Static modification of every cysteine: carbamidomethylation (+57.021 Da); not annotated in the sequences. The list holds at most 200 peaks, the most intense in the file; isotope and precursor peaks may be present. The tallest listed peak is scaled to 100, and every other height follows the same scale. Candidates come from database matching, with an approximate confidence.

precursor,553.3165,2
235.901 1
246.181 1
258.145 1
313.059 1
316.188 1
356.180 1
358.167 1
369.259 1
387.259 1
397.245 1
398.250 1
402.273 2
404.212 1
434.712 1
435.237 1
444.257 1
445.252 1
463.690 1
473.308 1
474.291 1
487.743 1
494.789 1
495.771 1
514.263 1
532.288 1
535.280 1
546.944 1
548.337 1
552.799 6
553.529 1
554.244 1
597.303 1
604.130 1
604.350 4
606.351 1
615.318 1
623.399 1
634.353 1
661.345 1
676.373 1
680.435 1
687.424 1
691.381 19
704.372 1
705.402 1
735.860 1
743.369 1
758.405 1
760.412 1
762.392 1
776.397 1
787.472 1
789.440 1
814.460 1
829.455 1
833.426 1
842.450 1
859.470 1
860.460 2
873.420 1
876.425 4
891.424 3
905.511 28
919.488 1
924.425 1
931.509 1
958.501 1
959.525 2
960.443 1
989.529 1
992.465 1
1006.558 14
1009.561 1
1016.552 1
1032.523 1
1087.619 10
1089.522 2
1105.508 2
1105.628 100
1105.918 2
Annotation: 246.18 -> y2, 387.26 -> a3, 397.25 -> b3-H2O, 402.27 -> y4, 444.26 -> y8-H2O(2+), 473.31 -> y5, 494.79 -> y9-H2O(2+), 604.35 -> y6, 615.32 -> b5-H2O, 676.37 -> a6, 691.38 -> y7, 704.37 -> b6, 743.37 -> b7-H2O, 842.45 -> b8-H2O, 860.46 -> b8, 905.51 -> y8, 959.53 -> b9, 989.53 -> y9-NH3, 1006.56 -> y9, 1105.63 -> precursor
Ranking:
  VTK[+86.0368]SMAGVVK 90%
Modifications: hydroxyisobutyrylation on K3
Monoisotopic mass: 1104.6213 Da
Matched intensity: 74%
Backbone bonds with an ion: 8 of 9
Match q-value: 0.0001
Observed mass: 1104.618 Da
Residues whose order the peaks leave open: G7-V8

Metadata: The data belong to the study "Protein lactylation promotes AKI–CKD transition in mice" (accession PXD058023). organism=Mus musculus. Sample details: material: kidney. The digest was prepared with trypsin. What were the spectra measured on? timsTOF Pro. The peak lists were processed by MaxQuant, which moves fragments of known charge to their 1+ m/z.